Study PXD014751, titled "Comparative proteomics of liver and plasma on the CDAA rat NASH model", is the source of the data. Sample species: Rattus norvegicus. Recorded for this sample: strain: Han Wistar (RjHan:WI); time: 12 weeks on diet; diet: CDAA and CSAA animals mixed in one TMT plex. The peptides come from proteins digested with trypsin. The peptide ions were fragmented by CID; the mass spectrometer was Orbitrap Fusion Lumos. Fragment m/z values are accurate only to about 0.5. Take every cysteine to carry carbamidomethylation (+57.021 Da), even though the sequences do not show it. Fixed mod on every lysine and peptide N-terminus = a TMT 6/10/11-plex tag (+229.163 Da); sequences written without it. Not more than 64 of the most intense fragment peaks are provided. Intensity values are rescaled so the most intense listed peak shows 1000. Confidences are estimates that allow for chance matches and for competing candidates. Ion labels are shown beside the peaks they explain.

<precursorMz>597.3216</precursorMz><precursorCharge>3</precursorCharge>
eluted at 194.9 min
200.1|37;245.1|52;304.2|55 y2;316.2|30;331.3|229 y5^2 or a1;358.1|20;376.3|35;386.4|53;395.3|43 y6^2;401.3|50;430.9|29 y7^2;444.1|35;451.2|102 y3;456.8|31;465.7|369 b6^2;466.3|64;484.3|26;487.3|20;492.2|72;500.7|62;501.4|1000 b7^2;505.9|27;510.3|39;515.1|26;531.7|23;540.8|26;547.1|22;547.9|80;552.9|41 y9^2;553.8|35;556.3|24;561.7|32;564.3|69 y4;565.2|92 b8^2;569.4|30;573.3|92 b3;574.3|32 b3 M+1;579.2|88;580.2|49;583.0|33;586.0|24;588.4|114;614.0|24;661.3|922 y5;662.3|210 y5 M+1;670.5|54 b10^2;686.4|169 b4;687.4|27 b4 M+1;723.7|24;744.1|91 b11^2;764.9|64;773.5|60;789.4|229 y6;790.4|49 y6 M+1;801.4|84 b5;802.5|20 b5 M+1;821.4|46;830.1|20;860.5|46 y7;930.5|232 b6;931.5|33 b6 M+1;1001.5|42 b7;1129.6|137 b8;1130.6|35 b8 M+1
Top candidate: ETLLDEAQPLFER
Probability correct: 99%
Close rivals: none close
Mods: only the fixed ones; Molecular formula: C77[13C]4H129N18[15N]O26; Error: -1.7 ppm; Matched intensity: 75%; Residues whose order the peaks leave open: E1-L3, E12-R13